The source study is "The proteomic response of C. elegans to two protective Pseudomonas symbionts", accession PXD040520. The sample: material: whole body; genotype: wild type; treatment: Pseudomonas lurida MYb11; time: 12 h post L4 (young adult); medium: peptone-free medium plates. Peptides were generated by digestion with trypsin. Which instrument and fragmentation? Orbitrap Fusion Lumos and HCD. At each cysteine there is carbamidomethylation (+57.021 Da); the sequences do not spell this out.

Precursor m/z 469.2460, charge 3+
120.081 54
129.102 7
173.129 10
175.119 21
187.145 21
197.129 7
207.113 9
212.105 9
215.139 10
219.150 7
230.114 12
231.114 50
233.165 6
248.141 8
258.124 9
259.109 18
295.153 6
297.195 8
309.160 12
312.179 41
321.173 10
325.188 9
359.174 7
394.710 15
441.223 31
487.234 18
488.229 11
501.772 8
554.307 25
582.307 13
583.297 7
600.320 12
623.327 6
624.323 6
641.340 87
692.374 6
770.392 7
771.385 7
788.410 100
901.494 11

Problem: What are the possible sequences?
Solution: QFGATIFSLEHR (confidence 0.99)

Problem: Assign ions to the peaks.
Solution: 120.08 -> F immonium, 175.12 -> y1+, 187.15 -> int TI-CO, 197.13 -> int TI-H2O, 212.11 -> int GAT-H2O, 215.14 -> int TI, 230.11 -> int GAT, 248.14 -> a2+, 258.12 -> b2-H2O+, 259.11 -> b2-NH3+, 295.15 -> y2-NH3+, 312.18 -> y2+, 321.17 -> y5++, 394.71 -> y6++, 441.22 -> y3+, 487.23 -> b5-H2O+, 501.77 -> y8++, 554.31 -> y4+, 600.32 -> b6-H2O+, 623.33 -> y5-H2O+, 641.34 -> y5+, 770.39 -> y6-H2O+, 771.39 -> y6-NH3+, 788.41 -> y6+, 901.49 -> y7+

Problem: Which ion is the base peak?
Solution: m/z 788.410 is identified as y6+, representing the last 6 residues (FSLEHR), charge 1+.

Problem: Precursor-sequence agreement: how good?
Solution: Referenced to the computed m/z of 469.2456, the error is +0.8 ppm.

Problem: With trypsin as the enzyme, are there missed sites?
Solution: None.